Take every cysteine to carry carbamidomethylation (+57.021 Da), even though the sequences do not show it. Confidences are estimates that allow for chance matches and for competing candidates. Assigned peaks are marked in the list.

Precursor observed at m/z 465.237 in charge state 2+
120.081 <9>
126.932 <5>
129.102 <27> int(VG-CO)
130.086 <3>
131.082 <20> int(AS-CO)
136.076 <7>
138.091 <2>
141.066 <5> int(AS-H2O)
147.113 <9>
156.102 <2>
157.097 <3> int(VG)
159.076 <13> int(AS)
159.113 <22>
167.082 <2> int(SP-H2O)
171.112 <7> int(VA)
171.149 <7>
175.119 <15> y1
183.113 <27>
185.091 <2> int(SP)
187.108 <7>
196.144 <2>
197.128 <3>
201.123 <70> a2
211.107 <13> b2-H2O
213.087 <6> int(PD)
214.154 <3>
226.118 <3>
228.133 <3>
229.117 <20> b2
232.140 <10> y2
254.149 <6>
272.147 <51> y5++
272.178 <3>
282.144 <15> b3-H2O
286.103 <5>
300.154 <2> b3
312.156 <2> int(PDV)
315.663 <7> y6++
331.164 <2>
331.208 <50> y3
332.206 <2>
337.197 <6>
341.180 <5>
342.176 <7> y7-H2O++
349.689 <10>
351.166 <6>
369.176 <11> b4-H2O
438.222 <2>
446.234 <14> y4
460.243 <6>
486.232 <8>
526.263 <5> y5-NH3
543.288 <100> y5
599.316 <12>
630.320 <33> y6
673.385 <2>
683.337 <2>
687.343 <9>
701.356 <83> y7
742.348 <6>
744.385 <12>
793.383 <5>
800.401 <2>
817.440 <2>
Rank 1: EVASPDVGR (prob. 99%)
Modifications: none | Elemental formula: C38H64N12O15 | Cleavages seen: 7 of 8 | Neutral mass: 928.459 Da

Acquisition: The peptides result from digestion with trypsin. Fragmentation mode: HCD.